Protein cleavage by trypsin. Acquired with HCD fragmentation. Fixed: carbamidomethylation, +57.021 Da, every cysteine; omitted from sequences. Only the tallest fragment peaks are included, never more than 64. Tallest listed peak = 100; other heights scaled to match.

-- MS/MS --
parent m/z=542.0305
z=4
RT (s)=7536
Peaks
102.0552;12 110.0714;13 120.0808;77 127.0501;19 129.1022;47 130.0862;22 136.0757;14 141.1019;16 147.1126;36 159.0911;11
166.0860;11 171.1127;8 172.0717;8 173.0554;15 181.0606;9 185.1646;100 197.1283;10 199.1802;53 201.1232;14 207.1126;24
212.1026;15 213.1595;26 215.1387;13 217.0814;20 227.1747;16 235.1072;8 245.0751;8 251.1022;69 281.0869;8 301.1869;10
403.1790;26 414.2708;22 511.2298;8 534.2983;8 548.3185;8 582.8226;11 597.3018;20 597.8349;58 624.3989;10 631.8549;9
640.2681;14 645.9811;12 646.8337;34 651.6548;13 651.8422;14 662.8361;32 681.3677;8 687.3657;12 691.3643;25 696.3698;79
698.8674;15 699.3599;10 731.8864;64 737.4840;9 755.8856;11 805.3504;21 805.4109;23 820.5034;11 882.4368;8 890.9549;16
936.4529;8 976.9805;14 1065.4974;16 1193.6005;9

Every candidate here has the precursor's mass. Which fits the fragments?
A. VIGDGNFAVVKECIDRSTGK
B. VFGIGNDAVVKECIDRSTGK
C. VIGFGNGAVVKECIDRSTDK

A, that is, VIGDGNFAVVKECIDRSTGK. Tally of matched b and y ions: 13 for A, 9 for B and 4 for C.

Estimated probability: 0.99
Fragment assignments:
- 147.1126: y1
- 548.3185: y5
- 936.4529: y8
- 1065.4974: y9
- 1193.6005: y10
- 597.3018: y10^2
- 646.8337: y11^2
- 696.3698: y12^2
- 731.8864: y13^2
- 890.9549: y16^2
- 976.9805: y18^2
- 651.6548: y18^3
- 213.1595: b2
- 129.1022: y1-18
- 130.0862: y1-17
- 687.3657: y12-18^2
- 882.4368: y16-17^2
- 185.1646: a2
- 171.1127: IG internal
- 172.0717: GN internal
- 173.0554: GD internal
- 102.0552: Imm-E
- 120.0808: Imm-F